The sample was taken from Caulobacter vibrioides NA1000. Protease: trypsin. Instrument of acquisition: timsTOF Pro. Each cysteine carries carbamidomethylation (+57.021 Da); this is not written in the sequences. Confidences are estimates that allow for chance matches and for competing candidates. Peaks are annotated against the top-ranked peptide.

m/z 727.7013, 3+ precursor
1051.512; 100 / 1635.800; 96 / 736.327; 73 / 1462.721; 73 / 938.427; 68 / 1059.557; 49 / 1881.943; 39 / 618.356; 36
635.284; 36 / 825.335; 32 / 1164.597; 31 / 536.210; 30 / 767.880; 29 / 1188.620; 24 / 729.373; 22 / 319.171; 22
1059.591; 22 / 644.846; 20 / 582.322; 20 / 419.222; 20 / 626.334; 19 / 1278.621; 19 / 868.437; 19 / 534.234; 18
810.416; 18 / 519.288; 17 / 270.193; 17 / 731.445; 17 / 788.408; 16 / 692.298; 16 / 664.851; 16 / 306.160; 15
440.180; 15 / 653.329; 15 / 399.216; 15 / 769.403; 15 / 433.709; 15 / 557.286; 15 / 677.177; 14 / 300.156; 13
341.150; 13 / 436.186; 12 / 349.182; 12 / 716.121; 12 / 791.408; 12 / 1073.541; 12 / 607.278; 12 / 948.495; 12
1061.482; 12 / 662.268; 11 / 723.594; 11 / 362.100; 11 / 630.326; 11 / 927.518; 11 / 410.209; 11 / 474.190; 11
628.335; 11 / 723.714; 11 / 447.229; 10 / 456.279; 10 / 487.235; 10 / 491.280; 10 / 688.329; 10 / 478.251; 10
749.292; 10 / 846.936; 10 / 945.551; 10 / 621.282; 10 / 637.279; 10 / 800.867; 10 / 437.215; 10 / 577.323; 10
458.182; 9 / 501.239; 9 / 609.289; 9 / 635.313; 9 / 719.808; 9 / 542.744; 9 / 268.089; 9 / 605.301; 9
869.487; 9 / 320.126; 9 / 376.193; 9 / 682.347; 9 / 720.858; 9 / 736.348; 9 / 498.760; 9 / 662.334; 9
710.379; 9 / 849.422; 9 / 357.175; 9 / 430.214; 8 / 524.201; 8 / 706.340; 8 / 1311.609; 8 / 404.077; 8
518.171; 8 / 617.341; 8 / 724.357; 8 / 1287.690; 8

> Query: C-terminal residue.
Arginine, symbol R.

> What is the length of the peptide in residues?
Peptide length = 20 residues.

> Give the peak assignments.
m/z 306.16: y2
m/z 536.21: y4
m/z 635.28: y5
m/z 736.33: y6
m/z 849.42: y7
m/z 948.50: y8
m/z 653.33: y11++
m/z 767.88: y14++
m/z 1635.80: y15
m/z 1881.94: y17
m/z 300.16: b3
m/z 447.23: b4
m/z 362.10: internal DDM
m/z 456.28: internal KDVI

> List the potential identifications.
ADIFVTATGNKDVITVDDMR (prob. 99%)